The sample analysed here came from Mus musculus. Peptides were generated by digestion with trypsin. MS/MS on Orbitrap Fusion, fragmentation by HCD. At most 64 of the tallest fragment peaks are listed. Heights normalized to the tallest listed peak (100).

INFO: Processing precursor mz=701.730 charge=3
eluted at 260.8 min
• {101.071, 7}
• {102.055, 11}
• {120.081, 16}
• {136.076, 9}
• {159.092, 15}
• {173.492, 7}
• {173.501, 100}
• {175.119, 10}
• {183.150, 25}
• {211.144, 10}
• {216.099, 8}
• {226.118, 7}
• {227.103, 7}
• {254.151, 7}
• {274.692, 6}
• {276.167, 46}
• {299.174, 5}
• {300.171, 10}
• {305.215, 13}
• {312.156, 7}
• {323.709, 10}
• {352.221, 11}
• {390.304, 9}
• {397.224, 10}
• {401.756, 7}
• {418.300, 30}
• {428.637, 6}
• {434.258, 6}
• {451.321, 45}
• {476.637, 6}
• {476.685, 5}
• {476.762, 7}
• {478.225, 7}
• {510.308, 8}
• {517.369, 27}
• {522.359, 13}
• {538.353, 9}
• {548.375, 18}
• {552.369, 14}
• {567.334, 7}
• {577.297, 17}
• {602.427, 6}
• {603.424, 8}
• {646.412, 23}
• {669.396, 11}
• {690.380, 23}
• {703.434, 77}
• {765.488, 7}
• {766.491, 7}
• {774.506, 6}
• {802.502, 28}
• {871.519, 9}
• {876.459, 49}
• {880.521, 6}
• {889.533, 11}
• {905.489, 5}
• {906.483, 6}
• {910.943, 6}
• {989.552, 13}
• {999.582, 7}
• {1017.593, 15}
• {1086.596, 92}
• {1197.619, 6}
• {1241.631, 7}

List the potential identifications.
(tmtpro)-IVEGVSQPIWLVSDTR - 99%

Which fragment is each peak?
y1 175.12
y2 276.17
y4 478.23
y5 577.30
y6 690.38
y7 876.46
y8 989.55
y9 1086.60
b1 418.30
b2 517.37
b3 646.41
b4 703.43
b5 802.50
b6 889.53
b7 1017.59
y10-NH3 1197.62
b6-H2O 871.52
b7-H2O 999.58
a1 390.30
a5 774.51
int(PI-CO) 183.15
int(PI) 211.14
int(SQ) 216.10
int(QP) 226.12
int(IW) 300.17
int(PIW) 397.22
int(PIWL) 510.31
imm(Q) 101.07
imm(E) 102.06
imm(W) 159.09
intact tag 305.22